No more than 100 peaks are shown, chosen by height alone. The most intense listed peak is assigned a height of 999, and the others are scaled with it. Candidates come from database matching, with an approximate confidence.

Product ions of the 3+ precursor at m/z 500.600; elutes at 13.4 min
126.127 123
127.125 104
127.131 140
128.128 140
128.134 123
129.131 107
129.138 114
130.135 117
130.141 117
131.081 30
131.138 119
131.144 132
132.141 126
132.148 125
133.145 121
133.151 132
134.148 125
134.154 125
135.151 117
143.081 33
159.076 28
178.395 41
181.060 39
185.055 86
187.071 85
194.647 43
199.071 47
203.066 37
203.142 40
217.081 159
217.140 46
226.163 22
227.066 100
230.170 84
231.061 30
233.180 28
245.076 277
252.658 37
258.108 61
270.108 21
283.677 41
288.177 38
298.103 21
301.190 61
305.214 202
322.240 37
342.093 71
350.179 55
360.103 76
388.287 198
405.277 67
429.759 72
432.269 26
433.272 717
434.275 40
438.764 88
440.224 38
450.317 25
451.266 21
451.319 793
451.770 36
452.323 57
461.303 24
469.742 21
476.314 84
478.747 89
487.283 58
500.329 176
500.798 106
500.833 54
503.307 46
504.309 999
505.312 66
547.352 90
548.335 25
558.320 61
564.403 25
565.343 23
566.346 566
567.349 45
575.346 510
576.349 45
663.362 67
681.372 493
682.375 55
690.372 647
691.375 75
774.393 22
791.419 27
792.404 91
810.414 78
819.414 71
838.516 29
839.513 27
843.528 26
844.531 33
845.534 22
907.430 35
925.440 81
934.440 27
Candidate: (tmtpro)-QAADEDDK(tmtpro) (99%)
Modified residues: a TMTpro tag on the N-terminus and a TMTpro tag on K8 | Elemental formula: C50[13C]14H104N12[15N]4O24 | Matched intensity: 83% | Backbone bonds with an ion: 7 of 7 | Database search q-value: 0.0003 | Protein: Protein PRRC2A (PRRC2A, P48634) | Precursor neutral mass: 1498.778 Da | Stretches of unproven order: none
Peaks accounted for: y1 = 451.319, y1++ = 226.163, y2 = 566.346, y2++ = 283.677, y3 = 681.372, y4 = 810.414, y5 = 925.440, b1 = 433.272, b2 = 504.309, b3 = 575.346, b4 = 690.372, b5 = 819.414, b6 = 934.440, y2-H2O = 548.335, y3-H2O = 663.362, y4-H2O = 792.404, y5-H2O = 907.430, b2-NH3 = 487.283, b3-NH3 = 558.320, a1 = 405.277, a2 = 476.314, a3 = 547.352, a5 = 791.419, internal AA = 143.081, internal AD-CO = 159.076, internal AD = 187.071, internal DD-CO = 203.066, internal DE-CO = 217.081, internal DE-H2O = 227.066, internal DD = 231.061, internal DE = 245.076, internal AAD = 258.108, internal DED-H2O = 342.093, internal DED = 360.103, tag ion = 305.214, reporter ion = 126.127, reporter ion = 127.125, reporter ion = 127.131, reporter ion = 128.128, reporter ion = 128.134, reporter ion = 129.131, reporter ion = 129.138, reporter ion = 130.135, reporter ion = 130.141, reporter ion = 131.138, reporter ion = 131.144, reporter ion = 132.141, reporter ion = 132.148, reporter ion = 133.145, reporter ion = 133.151, reporter ion = 134.148, reporter ion = 134.154, reporter ion = 135.151, b1 isotope = 434.275, y1 isotope = 452.323, b2 isotope = 505.312, y2 isotope = 567.349, b3 isotope = 576.349, y3 isotope = 682.375, b4 isotope = 691.375

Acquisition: Species sampled: Homo sapiens. Conditions of this sample: extract: phosphopeptide enrichment (Fe-NTA). Proteins were proteolysed with trypsin. Mass spectrometer: Orbitrap Fusion Lumos. Fragmentation method: HCD.